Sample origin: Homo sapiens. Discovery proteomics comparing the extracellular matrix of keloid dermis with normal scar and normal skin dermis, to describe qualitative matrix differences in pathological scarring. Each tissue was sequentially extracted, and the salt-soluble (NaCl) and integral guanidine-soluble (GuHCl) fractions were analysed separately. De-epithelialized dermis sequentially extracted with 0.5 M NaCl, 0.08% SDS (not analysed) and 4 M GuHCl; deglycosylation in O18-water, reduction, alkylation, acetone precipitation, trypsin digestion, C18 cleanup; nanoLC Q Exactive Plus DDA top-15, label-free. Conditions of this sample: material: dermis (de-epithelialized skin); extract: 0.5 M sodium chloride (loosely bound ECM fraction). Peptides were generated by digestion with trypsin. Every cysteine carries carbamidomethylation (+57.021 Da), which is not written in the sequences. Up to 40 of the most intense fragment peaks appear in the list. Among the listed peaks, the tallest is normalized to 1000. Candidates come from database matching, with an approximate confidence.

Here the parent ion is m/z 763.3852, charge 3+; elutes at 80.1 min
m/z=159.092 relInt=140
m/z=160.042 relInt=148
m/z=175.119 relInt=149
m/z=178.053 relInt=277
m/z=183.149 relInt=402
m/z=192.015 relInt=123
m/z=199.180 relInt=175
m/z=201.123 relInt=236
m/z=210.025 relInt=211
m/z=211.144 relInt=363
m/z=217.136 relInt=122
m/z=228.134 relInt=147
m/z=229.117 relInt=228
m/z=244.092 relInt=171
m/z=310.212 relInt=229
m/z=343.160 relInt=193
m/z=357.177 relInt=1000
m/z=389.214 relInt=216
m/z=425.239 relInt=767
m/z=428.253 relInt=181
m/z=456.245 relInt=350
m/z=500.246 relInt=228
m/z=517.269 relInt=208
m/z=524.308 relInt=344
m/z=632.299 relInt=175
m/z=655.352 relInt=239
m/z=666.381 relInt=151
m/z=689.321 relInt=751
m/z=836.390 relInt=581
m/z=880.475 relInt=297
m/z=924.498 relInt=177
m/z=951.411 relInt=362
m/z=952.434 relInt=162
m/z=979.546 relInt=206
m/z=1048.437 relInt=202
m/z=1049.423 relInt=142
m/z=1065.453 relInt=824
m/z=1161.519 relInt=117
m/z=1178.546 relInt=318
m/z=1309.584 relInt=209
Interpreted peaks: 389.21 -> y3 +NQK | 517.27 -> y4 +Q | 632.30 -> y5 +D | 689.32 -> y6 +G | 836.39 -> y7 +F | 951.41 -> y8 +D | 1065.45 -> y9 +N | 1178.55 -> y10 +I | 1309.58 -> y11 +M | 229.12 -> b2 +ID | 357.18 -> b3 +Q | 456.25 -> b4 +V | 666.38 -> b6 +PI | 880.48 -> b8 +VD | 979.55 -> b9 +V | 500.25 -> y4-NH3 | 1048.44 -> y9-NH3 | 1161.52 -> y10-NH3 | 201.12 -> a2 | 428.25 -> a4 | 183.15 -> PI-CO internal | 211.14 -> PI internal | 228.13 -> QV internal | 244.09 -> DQ internal | 310.21 -> VPI internal | 343.16 -> DQV internal | 425.24 -> PIVD internal | 524.31 -> PIVDV internal | 655.35 -> PIVDVM internal
Suggested sequence: IDQVPIVDVMINDFGDQNQK - very likely
Modifications: none; Molecular formula: C99H158N26O34S; Precursor error: +8.0 ppm; Share of listed intensity explained: 84%; Bonds covered: 14 of 19; Protein: Collagen alpha-1(XI) chain (COL11A1, P12107); Residues whose order the peaks leave open: I1-D2, P5-I6, V7-D8, N18-K20